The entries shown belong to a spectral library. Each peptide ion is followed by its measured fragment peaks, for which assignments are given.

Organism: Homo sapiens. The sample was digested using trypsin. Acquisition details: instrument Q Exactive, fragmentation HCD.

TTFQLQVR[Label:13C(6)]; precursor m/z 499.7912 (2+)
	peak_mz:101.072 int:18 id:imm. Q
	peak_mz:110.072 int:28
	peak_mz:120.081 int:88 id:imm. F
	peak_mz:129.103 int:14
	peak_mz:130.087 int:38
	peak_mz:136.076 int:39
	peak_mz:137.104 int:12
	peak_mz:137.117 int:100
	peak_mz:147.113 int:9
	peak_mz:155.128 int:23
	peak_mz:157.098 int:14
	peak_mz:157.134 int:19
	peak_mz:165.102 int:13
	peak_mz:169.134 int:28
	peak_mz:175.108 int:34 id:a2
	peak_mz:181.140 int:26 id:y1
	peak_mz:185.093 int:12 id:b2-18
	peak_mz:187.145 int:13
	peak_mz:197.129 int:10
	peak_mz:199.181 int:28
	peak_mz:203.104 int:20 id:b2
	peak_mz:207.114 int:8
	peak_mz:215.140 int:9
	peak_mz:221.129 int:16
	peak_mz:276.135 int:11
	peak_mz:323.217 int:17
	peak_mz:407.242 int:12
	peak_mz:408.266 int:11 id:y3
	peak_mz:465.291 int:23
	peak_mz:519.332 int:11
	peak_mz:521.353 int:40 id:y4
	peak_mz:522.350 int:10
	peak_mz:632.380 int:13 id:y5-17
	peak_mz:649.412 int:46 id:y5
	peak_mz:650.406 int:8
	peak_mz:677.370 int:59
	peak_mz:689.438 int:10
	peak_mz:771.425 int:11
	peak_mz:796.479 int:69 id:y6
	peak_mz:803.443 int:10
Match confidence: high, 99%

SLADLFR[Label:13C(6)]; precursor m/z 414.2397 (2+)
	peak_mz:110.072 int:2
	peak_mz:120.082 int:5 id:imm. F
	peak_mz:123.758 int:1
	peak_mz:128.108 int:4
	peak_mz:164.112 int:3 id:y1-17
	peak_mz:173.114 int:2
	peak_mz:173.129 int:100 id:a2
	peak_mz:173.145 int:2
	peak_mz:181.140 int:12 id:y1
	peak_mz:187.070 int:1 id:int(AD)
	peak_mz:193.668 int:1
	peak_mz:201.124 int:21 id:b2
	peak_mz:272.161 int:2 id:b3
	peak_mz:300.155 int:4 id:int(LAD)
	peak_mz:311.182 int:8 id:y2-17
	peak_mz:324.563 int:2
	peak_mz:328.207 int:4 id:y2
	peak_mz:385.275 int:1
	peak_mz:407.225 int:1
	peak_mz:424.268 int:2 id:y3-17
	peak_mz:441.294 int:25 id:y3
	peak_mz:556.321 int:16 id:y4
	peak_mz:627.358 int:65 id:y5
	peak_mz:859.032 int:2
Match confidence: high, 99%

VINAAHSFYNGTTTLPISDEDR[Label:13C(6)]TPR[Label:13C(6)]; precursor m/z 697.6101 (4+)
	peak_mz:110.072 int:21 id:imm. H
	peak_mz:120.081 int:9 id:imm. F
	peak_mz:136.076 int:20 id:imm. Y
	peak_mz:183.150 int:12
	peak_mz:185.093 int:6
	peak_mz:185.166 int:60 id:a2
	peak_mz:186.089 int:6 id:int(NA)
	peak_mz:187.145 int:6
	peak_mz:213.160 int:20 id:b2
	peak_mz:217.137 int:7
	peak_mz:271.185 int:10 id:y4^2+
	peak_mz:393.220 int:7 id:y6^2+
	peak_mz:399.881 int:6 id:y10^3+
	peak_mz:494.250 int:6 id:y8^2+
	peak_mz:541.363 int:11 id:y4
	peak_mz:599.319 int:100 id:y10^2+
	peak_mz:641.821 int:13
	peak_mz:655.861 int:16 id:y11^2+
	peak_mz:666.367 int:7
	peak_mz:693.357 int:7
	peak_mz:706.384 int:23 id:y12^2+
	peak_mz:756.909 int:40 id:y13^2+
	peak_mz:768.387 int:8
	peak_mz:807.431 int:9 id:y14^2+
	peak_mz:826.933 int:6 id:y15-18^2+
	peak_mz:835.945 int:18 id:y15^2+
	peak_mz:840.430 int:7 id:b8
	peak_mz:847.758 int:8
	peak_mz:853.420 int:10
	peak_mz:859.097 int:7 id:y23^3+
	peak_mz:892.966 int:8 id:y16^2+
	peak_mz:970.456 int:6 id:y8-17
	peak_mz:977.483 int:7
	peak_mz:978.474 int:6
	peak_mz:1003.509 int:8 id:b9
	peak_mz:1083.043 int:8 id:y19-17^2+
	peak_mz:1091.553 int:8 id:y19^2+
	peak_mz:1092.050 int:16 id:y19^2+ 13C
	peak_mz:1117.537 int:6 id:b10
	peak_mz:1180.599 int:7 id:y10-17
Match confidence: high, 99%